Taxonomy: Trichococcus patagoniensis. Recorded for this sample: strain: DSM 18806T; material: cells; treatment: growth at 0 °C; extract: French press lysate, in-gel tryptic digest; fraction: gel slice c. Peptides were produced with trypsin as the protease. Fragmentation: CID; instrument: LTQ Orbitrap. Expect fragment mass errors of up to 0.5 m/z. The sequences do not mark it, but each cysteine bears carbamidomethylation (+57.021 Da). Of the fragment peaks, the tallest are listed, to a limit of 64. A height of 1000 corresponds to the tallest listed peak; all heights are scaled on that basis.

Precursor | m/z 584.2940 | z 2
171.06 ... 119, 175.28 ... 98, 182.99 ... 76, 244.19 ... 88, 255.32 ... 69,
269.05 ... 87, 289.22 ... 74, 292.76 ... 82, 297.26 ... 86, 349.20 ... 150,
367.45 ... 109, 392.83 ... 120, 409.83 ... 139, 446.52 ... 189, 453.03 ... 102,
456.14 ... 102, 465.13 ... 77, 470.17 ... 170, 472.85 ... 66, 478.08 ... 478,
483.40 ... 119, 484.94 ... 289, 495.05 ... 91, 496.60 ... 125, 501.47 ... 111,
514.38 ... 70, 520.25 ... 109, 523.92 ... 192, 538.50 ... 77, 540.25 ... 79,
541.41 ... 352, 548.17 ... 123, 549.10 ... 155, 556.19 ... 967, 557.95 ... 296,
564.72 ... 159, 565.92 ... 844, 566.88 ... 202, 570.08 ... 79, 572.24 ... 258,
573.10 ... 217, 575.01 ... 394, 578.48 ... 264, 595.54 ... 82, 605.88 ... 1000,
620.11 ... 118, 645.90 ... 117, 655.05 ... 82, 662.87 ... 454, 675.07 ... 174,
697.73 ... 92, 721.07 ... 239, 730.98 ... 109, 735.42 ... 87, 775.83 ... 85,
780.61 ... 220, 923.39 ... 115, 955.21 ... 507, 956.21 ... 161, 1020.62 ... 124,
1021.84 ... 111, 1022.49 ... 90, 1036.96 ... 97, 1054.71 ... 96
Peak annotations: 620.11 -> y5 | 721.07 -> y6 +T | 955.21 -> y8 +SM(ox) | 478.08 -> y8^2+ | 548.17 -> b5 | 662.87 -> b6 +D | 575.01 -> precursor-H2O^2+ | 956.21 -> y8 13C
Ranked matches: {"LVSM(ox)TDMLNK": 0.98}
Modifications: oxidation on M4 | Calculated mass: 1166.5675 Da | Share of listed intensity explained: 20% | Protein match: Fructose-bisphosphate aldolase (C8U37_11733, A0A2T5IF45) | Position in protein: 4-13 | Species: Trichococcus patagoniensis | Observed mass: 1166.573 Da